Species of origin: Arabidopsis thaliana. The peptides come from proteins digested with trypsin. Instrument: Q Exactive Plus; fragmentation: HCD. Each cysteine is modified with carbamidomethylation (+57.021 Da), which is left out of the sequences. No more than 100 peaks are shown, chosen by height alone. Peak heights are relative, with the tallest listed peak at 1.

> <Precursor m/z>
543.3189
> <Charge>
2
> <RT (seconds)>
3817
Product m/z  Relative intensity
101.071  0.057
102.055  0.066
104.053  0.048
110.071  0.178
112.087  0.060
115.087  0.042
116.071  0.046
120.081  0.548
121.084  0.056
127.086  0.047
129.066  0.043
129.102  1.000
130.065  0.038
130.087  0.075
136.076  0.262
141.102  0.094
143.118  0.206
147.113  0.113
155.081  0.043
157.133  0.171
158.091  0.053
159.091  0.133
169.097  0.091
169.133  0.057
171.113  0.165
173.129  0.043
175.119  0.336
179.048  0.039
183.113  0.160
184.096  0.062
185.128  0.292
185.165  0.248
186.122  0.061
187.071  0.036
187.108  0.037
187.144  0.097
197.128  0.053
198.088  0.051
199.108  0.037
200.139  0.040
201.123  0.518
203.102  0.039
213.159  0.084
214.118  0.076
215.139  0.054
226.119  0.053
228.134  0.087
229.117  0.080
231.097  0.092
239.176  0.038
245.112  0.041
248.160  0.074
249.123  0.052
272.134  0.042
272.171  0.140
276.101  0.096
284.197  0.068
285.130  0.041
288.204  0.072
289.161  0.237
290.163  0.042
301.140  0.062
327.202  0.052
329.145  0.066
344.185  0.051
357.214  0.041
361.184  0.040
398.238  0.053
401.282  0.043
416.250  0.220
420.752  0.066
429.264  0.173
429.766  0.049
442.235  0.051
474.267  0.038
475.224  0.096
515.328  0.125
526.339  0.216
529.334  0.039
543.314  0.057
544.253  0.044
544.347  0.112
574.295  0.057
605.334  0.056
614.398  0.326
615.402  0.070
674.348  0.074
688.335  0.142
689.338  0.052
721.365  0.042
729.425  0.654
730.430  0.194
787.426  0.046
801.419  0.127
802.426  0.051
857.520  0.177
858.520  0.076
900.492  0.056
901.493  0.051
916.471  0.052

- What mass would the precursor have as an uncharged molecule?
  Computed: 1084.623 Da. Method: (m/z − 1.00728) × 2.

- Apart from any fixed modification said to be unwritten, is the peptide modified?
  None.

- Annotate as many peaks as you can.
  y1	175.119
y2	288.204
y3	401.282
y4	515.328
y5	614.398
y6	729.425
y7	857.520
y7(2+)	429.264
b2	229.117
b3	357.214
y1-NH3	158.091
y7-NH3(2+)	420.752
a2	201.123
internal VNL	327.202
internal DVN	329.145
imm(R-NH3)	112.087
y7(2+) isotope	429.766
y5 isotope	615.402
y6 isotope	730.430
y7 isotope	858.520

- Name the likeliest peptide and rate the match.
  DLKDVNLIR
Confidence: 0.99
Lower-ranked matches: none found

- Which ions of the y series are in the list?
  y1, y2, y3, y4, y5, y6 and y7.

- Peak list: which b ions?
  b2 and b3.